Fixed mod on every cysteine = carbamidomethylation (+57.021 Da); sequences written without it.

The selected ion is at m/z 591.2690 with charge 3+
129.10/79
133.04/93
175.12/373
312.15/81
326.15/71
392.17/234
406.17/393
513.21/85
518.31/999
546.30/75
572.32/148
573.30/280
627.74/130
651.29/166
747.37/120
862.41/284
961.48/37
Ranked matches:
* NGGREHCVDNDPVFR (0.90)
PTMs: only the fixed ones
Backbone bonds with an ion: 6 of 14
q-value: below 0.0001
Protein: Endonuclease I (endA, Q88HI2)
Species: Pseudomonas putida
Precursor neutral mass: 1770.785 Da
Residues the ladder does not order: N1-H6, N10-D11, P12-F14
Ions assigned: 133.04 (immonium C(cam)), 175.12 (y1), 312.15 (int DPV), 326.15 (b6²⁺), 406.17 (b7²⁺), 513.21 (b9²⁺), 518.31 (y4), 627.74 (b11²⁺), 651.29 (b6), 747.37 (y6), 862.41 (y7), 961.48 (y8)

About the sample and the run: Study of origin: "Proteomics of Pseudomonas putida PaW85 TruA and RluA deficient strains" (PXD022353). The sample under study is from Pseudomonas putida KT2440. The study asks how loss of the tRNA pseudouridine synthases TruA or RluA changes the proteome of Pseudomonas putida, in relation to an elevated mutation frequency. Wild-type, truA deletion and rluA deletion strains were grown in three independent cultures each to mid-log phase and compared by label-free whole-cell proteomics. The sample: strain: PaW85 (KT2440 isogenic); material: whole cells; genotype: wild type; medium: M9 glucose + casamino acids; time: mid-log phase. The digest was prepared with trypsin. Data acquired on LTQ Orbitrap XL.